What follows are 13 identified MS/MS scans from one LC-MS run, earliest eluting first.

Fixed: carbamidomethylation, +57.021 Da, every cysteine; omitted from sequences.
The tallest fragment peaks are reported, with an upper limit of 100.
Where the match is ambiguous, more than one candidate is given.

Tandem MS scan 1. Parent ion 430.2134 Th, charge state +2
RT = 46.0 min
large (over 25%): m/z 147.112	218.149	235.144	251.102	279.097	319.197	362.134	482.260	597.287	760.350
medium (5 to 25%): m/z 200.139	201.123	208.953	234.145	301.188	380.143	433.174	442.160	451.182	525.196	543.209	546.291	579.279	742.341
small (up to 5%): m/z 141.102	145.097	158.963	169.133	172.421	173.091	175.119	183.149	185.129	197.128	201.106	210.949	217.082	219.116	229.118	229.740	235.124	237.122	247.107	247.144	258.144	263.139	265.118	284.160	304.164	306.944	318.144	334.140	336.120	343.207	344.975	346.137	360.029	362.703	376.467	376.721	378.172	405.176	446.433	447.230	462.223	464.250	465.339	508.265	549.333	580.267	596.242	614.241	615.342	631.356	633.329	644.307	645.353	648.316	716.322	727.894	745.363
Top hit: VYDYTAK
Probability correct: 99%
Formula: C40H58N8O13
Backbone bonds with an ion: 6 of 6
Residues the ladder does not order: none
Peak labels:
int. TA-CO: 145.097
y1: 147.112
int. TA: 173.091
y2-H2O: 200.139
y2-NH3: 201.123
y2: 218.149
a2: 235.144
int. YT-CO: 237.122
int. YT-H2O: 247.107
int. YD-CO: 251.102
b2: 263.139
int. YT: 265.118
int. YD: 279.097
y3-H2O: 301.188
y3: 319.197
int. DYT-H2O: 362.134
int. DYT: 380.143
int. YDY: 442.160
int. DYTA: 451.182
y4-H2O: 464.250
y4: 482.260
int. YDYT: 543.209
y5-H2O: 579.279
y5: 597.287
y6-H2O: 742.341
y6: 760.350

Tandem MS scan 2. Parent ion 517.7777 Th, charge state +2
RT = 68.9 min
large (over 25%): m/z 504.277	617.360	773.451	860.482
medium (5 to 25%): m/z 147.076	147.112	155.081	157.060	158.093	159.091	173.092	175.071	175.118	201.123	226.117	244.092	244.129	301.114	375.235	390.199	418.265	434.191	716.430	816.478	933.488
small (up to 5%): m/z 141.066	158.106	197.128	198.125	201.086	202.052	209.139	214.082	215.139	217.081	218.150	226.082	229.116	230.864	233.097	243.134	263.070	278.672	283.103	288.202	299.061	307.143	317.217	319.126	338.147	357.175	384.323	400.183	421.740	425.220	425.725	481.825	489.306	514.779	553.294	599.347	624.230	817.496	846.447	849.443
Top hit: SSSGVLESIR
Probability correct: 99%
Formula: C42H75N13O17
Backbone bonds with an ion: 8 of 9
Residues the ladder does not order: none
Peak labels:
a2: 147.076
b2-H2O: 157.060
y1-NH3: 158.093
b2: 175.071
y1: 175.118
int. SI: 201.123
int. LE-CO: 215.139
int. ES: 217.081
int. SGV-H2O: 226.117
int. LE: 243.134
b3-H2O: 244.092
int. SGV: 244.129
y2: 288.202
b4-H2O: 301.114
b4: 319.126
y3: 375.235
b5-H2O: 400.183
y8-H2O²⁺: 421.740
y4: 504.277
y5-H2O: 599.347
y5: 617.360
y6: 716.430
y7: 773.451
y8: 860.482

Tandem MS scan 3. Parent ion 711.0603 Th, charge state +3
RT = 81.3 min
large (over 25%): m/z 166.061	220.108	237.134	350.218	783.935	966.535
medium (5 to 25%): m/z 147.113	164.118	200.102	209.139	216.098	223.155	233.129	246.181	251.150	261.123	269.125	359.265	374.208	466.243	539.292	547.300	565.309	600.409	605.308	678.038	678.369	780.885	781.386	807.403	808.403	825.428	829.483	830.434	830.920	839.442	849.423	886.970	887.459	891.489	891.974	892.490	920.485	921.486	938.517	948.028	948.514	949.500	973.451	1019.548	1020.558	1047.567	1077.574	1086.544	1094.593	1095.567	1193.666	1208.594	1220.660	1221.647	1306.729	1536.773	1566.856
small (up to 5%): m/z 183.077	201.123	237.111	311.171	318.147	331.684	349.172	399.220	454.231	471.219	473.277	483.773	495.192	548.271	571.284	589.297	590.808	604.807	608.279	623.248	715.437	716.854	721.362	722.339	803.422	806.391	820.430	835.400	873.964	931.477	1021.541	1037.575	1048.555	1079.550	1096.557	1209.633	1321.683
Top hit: VHLSQPYIVQHNDQLLVK
Probability correct: 99%
Formula: C97H155N27O27
Backbone bonds with an ion: 15 of 17
Residues the ladder does not order: S4-Q5, Q14-L15
Peak labels:
y1: 147.113
int. LS: 201.123
a2: 209.139
int. SQ: 216.098
int. HL-CO: 223.155
int. PY-CO: 233.129
b2: 237.134
y2: 246.181
int. HL: 251.150
int. PY: 261.123
b6²⁺: 331.684
b3: 350.218
y3: 359.265
int. PYI: 374.208
int. HLSQ: 466.243
int. NDQL: 471.219
int. PYIV: 473.277
y8²⁺: 483.773
int. QHND: 495.192
y9-NH3²⁺: 539.292
b5-H2O: 547.300
b5: 565.309
y5: 600.409
y17³⁺: 678.038
y17³⁺ isotope: 678.369
y6: 715.437
y13²⁺: 783.935
b7-NH3: 808.403
b7: 825.428
y7: 829.483
y14-NH3²⁺: 839.442
y15²⁺: 891.489
b8-NH3: 921.486
b8: 938.517
y16²⁺: 948.028
y8-NH3: 949.500
y8: 966.535
b9-NH3: 1020.558
b9: 1037.575
y9-NH3: 1077.574
y9: 1094.593
y10: 1193.666
y13: 1566.856

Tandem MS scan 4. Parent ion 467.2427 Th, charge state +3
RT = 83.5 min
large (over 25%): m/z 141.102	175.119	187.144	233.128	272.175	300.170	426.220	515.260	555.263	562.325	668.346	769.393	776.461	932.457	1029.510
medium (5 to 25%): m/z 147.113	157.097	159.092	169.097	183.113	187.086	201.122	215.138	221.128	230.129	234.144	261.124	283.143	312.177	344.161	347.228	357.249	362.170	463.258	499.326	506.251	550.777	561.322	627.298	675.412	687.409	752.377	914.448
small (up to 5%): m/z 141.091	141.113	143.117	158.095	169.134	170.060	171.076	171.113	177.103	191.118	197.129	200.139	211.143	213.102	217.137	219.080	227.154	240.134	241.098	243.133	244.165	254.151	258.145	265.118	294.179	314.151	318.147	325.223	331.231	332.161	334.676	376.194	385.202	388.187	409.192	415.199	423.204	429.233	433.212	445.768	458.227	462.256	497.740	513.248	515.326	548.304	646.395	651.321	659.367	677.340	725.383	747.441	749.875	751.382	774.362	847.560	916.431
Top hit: LWAPYTIENHR
Probability correct: 99%
Formula: C65H94N18O17
Backbone bonds with an ion: 9 of 10
Residues the ladder does not order: L1-W2
Peak labels:
int. AP-CO: 141.102
imm(W): 159.092
int. AP: 169.097
y1: 175.119
int. TI-CO: 187.144
int. TI-H2O: 197.129
int. TI: 215.138
int. PY-CO: 233.128
int. IE: 243.133
int. PY: 261.124
int. YT: 265.118
a2: 272.175
b2: 300.170
y2: 312.177
int. APY: 332.161
y5²⁺: 334.676
int. PYT-H2O: 344.161
int. PYT: 362.170
y6-H2O²⁺: 376.194
y6²⁺: 385.202
y3-NH3: 409.192
y3: 426.220
int. TIEN: 458.227
y8-H2O²⁺: 506.251
y8²⁺: 515.260
y9²⁺: 550.777
y4: 555.263
y5-NH3: 651.321
y5: 668.346
y6-H2O: 751.382
y6: 769.393
y7-H2O: 914.448
y7: 932.457
y8: 1029.510
Likely also present: GVTLVDISK [z=2] - y1 147.113, b2 157.097, y2 234.144, b3 258.145, y3 347.228, y4 462.256, y5 561.322

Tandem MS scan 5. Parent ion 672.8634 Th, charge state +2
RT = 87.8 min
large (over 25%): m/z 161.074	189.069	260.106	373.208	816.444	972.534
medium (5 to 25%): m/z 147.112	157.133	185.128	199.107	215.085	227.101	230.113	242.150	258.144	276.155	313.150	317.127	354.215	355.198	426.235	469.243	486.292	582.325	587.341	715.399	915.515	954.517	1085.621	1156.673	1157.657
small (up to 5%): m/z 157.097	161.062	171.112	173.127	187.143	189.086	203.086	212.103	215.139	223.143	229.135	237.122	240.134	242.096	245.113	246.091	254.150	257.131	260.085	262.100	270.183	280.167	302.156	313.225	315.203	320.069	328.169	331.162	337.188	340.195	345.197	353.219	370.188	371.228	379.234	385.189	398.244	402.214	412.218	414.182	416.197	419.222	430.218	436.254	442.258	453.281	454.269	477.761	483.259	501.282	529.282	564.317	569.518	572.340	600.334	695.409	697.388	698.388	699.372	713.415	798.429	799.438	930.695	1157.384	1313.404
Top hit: GMALGVTQTLPEK
Probability correct: 99%
Formula: C58H101N15O19S
Backbone bonds with an ion: 10 of 12
Residues the ladder does not order: G1-M2, L4-G5
Peak labels:
y1: 147.112
int. GV: 157.097
int. AL-CO: 157.133
a2: 161.074
int. LG: 171.112
int. AL: 185.128
int. TL-CO: 187.143
b2: 189.069
int. PE-CO: 199.107
int. MA: 203.086
int. TQ-H2O: 212.103
int. TL: 215.139
int. PE: 227.101
int. TQ: 230.113
b3-H2O: 242.096
int. ALG: 242.150
y2-H2O: 258.144
b3: 260.106
int. LGV: 270.183
y2: 276.155
int. TQT-H2O: 313.150
int. TQT: 331.162
y3-H2O: 355.198
int. LGVT: 371.228
y3: 373.208
y4: 486.292
a6: 501.282
b6: 529.282
y5: 587.341
y6-H2O: 697.388
y6: 715.399
y7-H2O: 798.429
y7: 816.444
y8: 915.515
b10-H2O: 954.517
y10: 1085.621

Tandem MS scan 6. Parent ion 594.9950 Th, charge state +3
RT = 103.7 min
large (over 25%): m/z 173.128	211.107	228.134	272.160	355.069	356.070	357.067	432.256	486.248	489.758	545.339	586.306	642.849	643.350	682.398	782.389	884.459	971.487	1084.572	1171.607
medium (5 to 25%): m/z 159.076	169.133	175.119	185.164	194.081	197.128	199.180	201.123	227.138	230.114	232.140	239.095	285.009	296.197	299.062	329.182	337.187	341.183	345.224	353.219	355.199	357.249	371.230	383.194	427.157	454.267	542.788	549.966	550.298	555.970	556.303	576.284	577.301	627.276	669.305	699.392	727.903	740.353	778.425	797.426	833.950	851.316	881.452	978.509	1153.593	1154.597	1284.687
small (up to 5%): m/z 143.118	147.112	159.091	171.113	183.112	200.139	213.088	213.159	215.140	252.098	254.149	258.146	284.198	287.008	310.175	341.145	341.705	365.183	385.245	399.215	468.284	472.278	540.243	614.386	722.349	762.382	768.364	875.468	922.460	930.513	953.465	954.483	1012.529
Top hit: VQTGLISISSDHISLGR
Probability correct: 99%
Formula: C76H131N23O26
Backbone bonds with an ion: 14 of 16
Residues the ladder does not order: V1-Q2, G4-L5
Peak labels:
int. GL-CO: 143.118
int. TG: 159.076
int. GL: 171.113
int. IS-CO: 173.128
y1: 175.119
int. IS-H2O: 183.112
a2: 200.139
int. IS: 201.123
b2-NH3: 211.107
b2: 228.134
int. QT: 230.114
y2: 232.140
int. TGL-H2O: 254.149
int. SLG: 258.146
int. TGL: 272.160
int. GLI: 284.198
b3: 329.182
y6²⁺: 341.705
y3: 345.224
int. GLIS: 371.230
int. TGLI: 385.245
y7²⁺: 399.215
int. SSDH: 427.157
y4: 432.256
y9²⁺: 486.248
y10²⁺: 542.788
y5: 545.339
y11-H2O²⁺: 577.301
y11²⁺: 586.306
y12²⁺: 642.849
y12²⁺ isotope: 643.350
y6: 682.398
y14²⁺: 727.903
y15²⁺: 778.425
y7: 797.426
y8: 884.459
y9: 971.487
y10: 1084.572
y11-H2O: 1153.593
y11-H2O isotope: 1154.597
y11: 1171.607
y12: 1284.687
Likely also present: LVPVLCGSAFK [z=2] - y1 147.112, b2 213.159, y6 669.305, y7 782.389, y8 881.452, y9 978.509

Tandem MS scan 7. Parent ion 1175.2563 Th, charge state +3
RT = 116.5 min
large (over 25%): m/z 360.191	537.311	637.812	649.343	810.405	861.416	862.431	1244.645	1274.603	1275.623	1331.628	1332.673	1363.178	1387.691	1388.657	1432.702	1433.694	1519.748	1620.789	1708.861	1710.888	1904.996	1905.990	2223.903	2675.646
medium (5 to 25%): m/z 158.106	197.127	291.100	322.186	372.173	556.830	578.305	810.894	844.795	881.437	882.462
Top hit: AIHAGQAPDPSTGAIMTPVYLTSTYVQESPGVHK
Probability correct: 90%
Formula: C156H243N41O50S
Backbone bonds with an ion: 13 of 33
Residues the ladder does not order: A1-H3, A4-Q6, P8-D9, P10-A14, M16-T17, P18-V19, Y20-L21, T22-S23, T24-V26, Q27-S29, P30-V32, H33-K34
Peak labels:
int. PV: 197.127
b3: 322.186
int. PVY: 360.191
y5: 537.311
b6: 578.305
b14²⁺: 637.812
b7: 649.343
b17²⁺: 810.405
b9: 861.416
y8: 881.437
y11: 1244.645
b14: 1274.603
b15: 1387.691
y13: 1432.702
y13 isotope: 1433.694
b32²⁺: 1620.789
y15: 1708.861
y17: 1904.996
y17 isotope: 1905.990

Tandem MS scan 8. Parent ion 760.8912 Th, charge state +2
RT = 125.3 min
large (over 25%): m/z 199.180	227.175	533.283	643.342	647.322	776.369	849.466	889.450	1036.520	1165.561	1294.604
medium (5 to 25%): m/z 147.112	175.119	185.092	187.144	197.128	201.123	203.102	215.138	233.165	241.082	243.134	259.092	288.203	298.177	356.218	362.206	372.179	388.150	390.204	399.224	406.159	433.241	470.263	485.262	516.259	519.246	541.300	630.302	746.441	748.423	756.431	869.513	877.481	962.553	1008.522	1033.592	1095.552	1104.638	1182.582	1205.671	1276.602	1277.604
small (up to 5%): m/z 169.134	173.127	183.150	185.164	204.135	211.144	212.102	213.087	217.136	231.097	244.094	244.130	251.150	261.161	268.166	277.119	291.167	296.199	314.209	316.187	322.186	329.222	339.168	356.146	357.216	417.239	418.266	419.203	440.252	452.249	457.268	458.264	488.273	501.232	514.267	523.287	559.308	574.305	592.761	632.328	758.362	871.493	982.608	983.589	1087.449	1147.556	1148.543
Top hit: LIEEFLENPNFR
Probability correct: 99%
Formula: C70H105N17O21
Backbone bonds with an ion: 9 of 11
Residues the ladder does not order: P9-N10
Peak labels:
y1: 175.119
a2: 199.180
int. NP: 212.102
int. IE-CO: 215.138
b2: 227.175
int. EE-CO: 231.097
int. FL-CO: 233.165
int. EE-H2O: 241.082
int. IE: 243.134
int. EN: 244.094
int. EE: 259.092
int. FL: 261.161
int. EF: 277.119
y2: 322.186
b3: 356.218
int. IEE: 372.179
int. EEF-H2O: 388.150
int. EFL: 390.204
int. EEF: 406.159
y3-NH3: 419.203
a4: 457.268
b4: 485.262
y4-NH3: 516.259
int. IEEF: 519.246
y4: 533.283
y5-NH3: 630.302
b5: 632.328
y5: 647.322
y6-H2O: 758.362
y6: 776.369
y7: 889.450
y8: 1036.520
y9-H2O: 1147.556
y9-NH3: 1148.543
y9: 1165.561
y10-H2O: 1276.602
y10-H2O isotope: 1277.604
y10: 1294.604
Likely also present: ILLSSMMGSAITAVK [z=2] - y1 147.112, y4 418.266, y8 746.441, y9 877.481, y10 1008.522, y11 1095.552, y12 1182.582

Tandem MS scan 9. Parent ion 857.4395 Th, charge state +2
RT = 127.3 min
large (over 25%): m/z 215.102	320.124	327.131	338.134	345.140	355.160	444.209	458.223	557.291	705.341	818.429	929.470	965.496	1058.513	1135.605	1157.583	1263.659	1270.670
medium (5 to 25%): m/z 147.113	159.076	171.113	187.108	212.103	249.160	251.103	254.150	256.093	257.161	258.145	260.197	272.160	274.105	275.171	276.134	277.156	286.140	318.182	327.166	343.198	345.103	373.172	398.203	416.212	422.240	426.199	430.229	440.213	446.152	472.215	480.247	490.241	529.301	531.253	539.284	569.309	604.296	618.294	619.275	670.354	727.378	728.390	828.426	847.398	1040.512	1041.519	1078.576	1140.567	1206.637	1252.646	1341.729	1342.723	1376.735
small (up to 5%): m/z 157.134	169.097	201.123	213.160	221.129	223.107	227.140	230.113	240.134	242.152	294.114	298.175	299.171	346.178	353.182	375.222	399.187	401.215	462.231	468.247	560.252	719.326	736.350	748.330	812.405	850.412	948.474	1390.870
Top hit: VDASAIVETTGTFFQK
Probability correct: 99%
Formula: C77H120N18O26
Backbone bonds with an ion: 14 of 15
Residues the ladder does not order: V1-D2
Peak labels:
y1: 147.113
a2: 187.108
int. ASA-H2O: 212.103
b2: 215.102
int. ASA: 230.113
int. SAI-H2O: 254.150
int. DAS-H2O: 256.093
y2-H2O: 257.161
a3: 258.145
int. SAI: 272.160
int. DAS: 274.105
y2: 275.171
b3: 286.140
int. ASAI: 343.198
int. DASA: 345.140
b4-H2O: 355.160
b4: 373.172
a5: 416.212
y3: 422.240
b5-H2O: 426.199
b5: 444.209
a6: 529.301
b6-H2O: 539.284
b6: 557.291
y4: 569.309
y5: 670.354
y6: 727.378
y7: 828.426
y8: 929.470
y9-H2O: 1040.512
y9: 1058.513
y10-NH3: 1140.567
y10: 1157.583
y11-H2O: 1252.646
y11: 1270.670

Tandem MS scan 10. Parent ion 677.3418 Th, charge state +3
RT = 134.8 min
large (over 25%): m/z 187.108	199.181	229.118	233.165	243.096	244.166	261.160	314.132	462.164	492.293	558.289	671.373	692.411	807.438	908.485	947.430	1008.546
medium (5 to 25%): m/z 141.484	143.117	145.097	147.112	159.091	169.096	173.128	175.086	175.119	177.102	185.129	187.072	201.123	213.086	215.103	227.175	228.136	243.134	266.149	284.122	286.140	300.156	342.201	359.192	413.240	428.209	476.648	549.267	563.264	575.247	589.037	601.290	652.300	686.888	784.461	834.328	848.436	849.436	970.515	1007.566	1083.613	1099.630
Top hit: M(+15.99)ADQISDGILDAILAQDPK
Probability correct: 99%
Formula: C86H144N22O32S
Backbone bonds with an ion: 11 of 18
Residues the ladder does not order: M1-Q4, S6-G8, D11-A12, A15-Q16
Peak labels:
y1: 147.112
y2: 244.166
int. DGI: 286.140
int. LDA: 300.156
int. ILD: 342.201
y3: 359.192
int. ILDA: 413.240
b4: 462.164
y5: 558.289
b5: 575.247
y6: 671.373
y7: 784.461
b8: 834.328
y9: 970.515
y10: 1083.613
Likely also present: IFLPDAPPAVVTDTVGFIR [z=3] - y1 175.119, b2 261.160, y4 492.293, y6 692.411, y7 807.438, y8 908.485

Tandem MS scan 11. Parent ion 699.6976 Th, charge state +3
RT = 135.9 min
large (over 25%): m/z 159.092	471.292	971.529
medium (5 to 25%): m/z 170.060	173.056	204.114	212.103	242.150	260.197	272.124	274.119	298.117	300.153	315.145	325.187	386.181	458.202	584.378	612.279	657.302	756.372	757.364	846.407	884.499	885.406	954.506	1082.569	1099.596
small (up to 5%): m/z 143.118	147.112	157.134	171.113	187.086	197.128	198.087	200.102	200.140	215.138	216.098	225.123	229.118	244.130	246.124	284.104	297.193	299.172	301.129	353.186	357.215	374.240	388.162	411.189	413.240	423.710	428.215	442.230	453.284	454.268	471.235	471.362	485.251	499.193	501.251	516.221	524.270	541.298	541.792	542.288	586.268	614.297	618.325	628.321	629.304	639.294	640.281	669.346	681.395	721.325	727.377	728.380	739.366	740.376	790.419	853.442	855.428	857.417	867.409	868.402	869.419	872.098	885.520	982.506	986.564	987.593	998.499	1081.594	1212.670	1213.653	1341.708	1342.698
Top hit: DGVWQAVEIQSWNIPNIK
Probability correct: 99%
Formula: C96H145N25O28
Backbone bonds with an ion: 15 of 17
Residues the ladder does not order: D1-G2, W12-N13
Peak labels:
int. AV-CO: 143.118
y1: 147.112
imm(W): 159.092
int. AV: 171.113
b2: 173.056
int. QS-H2O: 198.087
int. QA: 200.102
int. PN: 212.103
int. QS: 216.098
int. VE: 229.118
int. IQ: 242.150
a3: 244.130
int. SW-CO: 246.124
y2: 260.197
b3: 272.124
int. SW: 274.119
int. QAV: 299.172
int. AVE: 300.153
int. WN: 301.129
int. WQ: 315.145
int. NIP: 325.187
y3-NH3: 357.215
y3: 374.240
int. WQA: 386.181
int. SWN: 388.162
int. AVEI: 413.240
int. QAVE: 428.215
y4-H2O: 453.284
y4-NH3: 454.268
b4: 458.202
int. GVWQ: 471.235
y4: 471.292
int. VWQA: 485.251
int. QSWN: 516.221
y9-H2O²⁺: 541.298
y9-NH3²⁺: 541.792
y5: 584.378
b5: 586.268
a6: 629.304
b6-H2O: 639.294
b6-NH3: 640.281
b6: 657.302
y6-NH3: 681.395
b7: 756.372
a8: 857.417
b8-H2O: 867.409
y7: 884.499
b8: 885.406
y8-NH3: 954.506
y8: 971.529
y17-H2O²⁺: 982.506
b9: 998.499
y9-H2O: 1081.594
y9-NH3: 1082.569
y9: 1099.596
y10: 1212.670
y11: 1341.708

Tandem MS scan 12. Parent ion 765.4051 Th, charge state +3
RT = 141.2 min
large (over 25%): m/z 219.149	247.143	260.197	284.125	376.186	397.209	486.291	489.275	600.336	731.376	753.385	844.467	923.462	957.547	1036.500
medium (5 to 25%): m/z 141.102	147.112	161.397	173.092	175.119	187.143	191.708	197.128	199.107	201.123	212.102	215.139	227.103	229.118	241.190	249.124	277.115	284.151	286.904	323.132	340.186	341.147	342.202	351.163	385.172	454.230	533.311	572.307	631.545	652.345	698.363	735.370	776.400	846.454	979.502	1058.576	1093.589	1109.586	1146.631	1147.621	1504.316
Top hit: FVELYTPADLSTLLMNPELK
Probability correct: 99%
Formula: C106H168N22O32S
Backbone bonds with an ion: 14 of 19
Residues the ladder does not order: F1-V2, P7-D9, L10-S11, P17-E18
Peak labels:
y1: 147.112
int. TL-CO: 187.143
int. TL-H2O: 197.128
int. TP: 199.107
int. LS: 201.123
int. NP: 212.102
int. TL: 215.139
a2: 219.149
int. PE: 227.103
int. VE: 229.118
b2: 247.143
y2: 260.197
int. PAD: 284.125
int. PEL: 340.186
int. NPE: 341.147
int. VEL: 342.202
b3: 376.186
int. TPAD: 385.172
int. PADL: 397.209
int. NPEL: 454.230
y4: 486.291
b4: 489.275
y5: 600.336
b5: 652.345
y6: 731.376
b6-H2O: 735.370
b6: 753.385
y7: 844.467
y8: 957.547
b9: 1036.500
y9: 1058.576

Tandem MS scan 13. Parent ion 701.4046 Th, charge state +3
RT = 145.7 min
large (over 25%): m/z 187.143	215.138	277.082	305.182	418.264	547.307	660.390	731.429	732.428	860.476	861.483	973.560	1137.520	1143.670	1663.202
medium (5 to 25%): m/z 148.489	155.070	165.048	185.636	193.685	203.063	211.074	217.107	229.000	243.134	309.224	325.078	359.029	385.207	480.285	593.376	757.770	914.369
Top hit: TLSTLLSSGVGLIEAIEISAK
Probability correct: 90%
Formula: C93H164N22O32
Backbone bonds with an ion: 9 of 20
Residues the ladder does not order: T1-L2, S3-G9, G11-L12, I13-E14, S19-K21
Peak labels:
a2: 187.143
b2: 215.138
int. IE: 243.134
y3: 305.182
b4-H2O: 385.207
y4: 418.264
y5: 547.307
y6: 660.390
y7: 731.429
b9: 860.476
b9 isotope: 861.483
y9: 973.560
y11: 1143.670

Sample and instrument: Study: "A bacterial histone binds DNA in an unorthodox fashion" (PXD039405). Conditions of this sample: organism: Bdellovibrio bacteriovorus; material: cells; extract: whole cell extract; method: Q Exactive, HCD, 120 min gradient. The protease here was trypsin. Which fragmentation method? HCD.